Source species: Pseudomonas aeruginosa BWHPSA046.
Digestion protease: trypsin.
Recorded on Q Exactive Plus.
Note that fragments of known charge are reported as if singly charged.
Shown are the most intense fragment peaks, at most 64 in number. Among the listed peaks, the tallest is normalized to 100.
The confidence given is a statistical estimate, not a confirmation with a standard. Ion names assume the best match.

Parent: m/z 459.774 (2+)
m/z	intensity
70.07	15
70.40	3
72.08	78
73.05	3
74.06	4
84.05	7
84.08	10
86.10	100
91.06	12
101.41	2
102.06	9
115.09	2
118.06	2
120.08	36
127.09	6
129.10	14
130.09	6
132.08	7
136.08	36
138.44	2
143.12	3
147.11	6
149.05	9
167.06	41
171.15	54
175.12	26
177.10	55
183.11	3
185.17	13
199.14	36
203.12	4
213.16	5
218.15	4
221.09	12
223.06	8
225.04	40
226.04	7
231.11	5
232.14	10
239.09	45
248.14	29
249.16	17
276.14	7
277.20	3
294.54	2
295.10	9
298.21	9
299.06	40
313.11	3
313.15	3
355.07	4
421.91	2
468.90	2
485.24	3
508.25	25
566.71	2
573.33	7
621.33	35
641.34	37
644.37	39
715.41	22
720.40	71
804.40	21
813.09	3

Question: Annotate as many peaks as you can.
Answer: 175.12: y1+, 232.14: y2+, 508.25: y4+, 621.33: y5+, 720.40: y6+, 199.14: b2+, 298.21: b3+, 171.15: a2+, 185.17: int VL-CO, 213.16: int VL, 72.08: Imm-V, 84.05: Imm-E-H2O, 86.10: Imm-L/I, 102.06: Imm-E, 120.08: Imm-F

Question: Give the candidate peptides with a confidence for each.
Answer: VVVLFEGR
P(correct): 95%
Could also be: none close